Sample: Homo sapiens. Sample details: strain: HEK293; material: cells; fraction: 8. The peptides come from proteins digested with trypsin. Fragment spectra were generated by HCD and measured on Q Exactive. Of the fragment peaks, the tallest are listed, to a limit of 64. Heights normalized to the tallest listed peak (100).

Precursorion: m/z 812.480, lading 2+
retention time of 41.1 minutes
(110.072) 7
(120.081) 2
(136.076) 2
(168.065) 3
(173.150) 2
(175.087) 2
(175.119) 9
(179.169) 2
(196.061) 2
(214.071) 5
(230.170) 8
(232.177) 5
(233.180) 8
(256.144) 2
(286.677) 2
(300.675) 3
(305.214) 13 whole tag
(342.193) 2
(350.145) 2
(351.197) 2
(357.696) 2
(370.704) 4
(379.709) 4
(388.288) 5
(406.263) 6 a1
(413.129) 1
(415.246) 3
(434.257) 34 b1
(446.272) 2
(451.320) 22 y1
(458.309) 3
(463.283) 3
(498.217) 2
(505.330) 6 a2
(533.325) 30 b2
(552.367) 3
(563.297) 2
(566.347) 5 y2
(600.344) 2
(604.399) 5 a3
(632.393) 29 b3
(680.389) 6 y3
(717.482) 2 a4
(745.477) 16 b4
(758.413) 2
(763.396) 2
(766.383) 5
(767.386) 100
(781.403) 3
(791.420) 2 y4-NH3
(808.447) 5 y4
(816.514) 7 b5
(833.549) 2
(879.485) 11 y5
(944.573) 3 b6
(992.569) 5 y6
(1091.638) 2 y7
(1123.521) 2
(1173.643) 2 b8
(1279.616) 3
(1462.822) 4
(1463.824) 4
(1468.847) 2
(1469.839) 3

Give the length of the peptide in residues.
Residue count: 9.

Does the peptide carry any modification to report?
Modified: yes (a TMTpro tag on the N-terminus and a TMTpro tag on K9).

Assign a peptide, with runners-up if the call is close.
(+304.21)-EVVIAQNDK(+304.21)
Assignment confidence: secure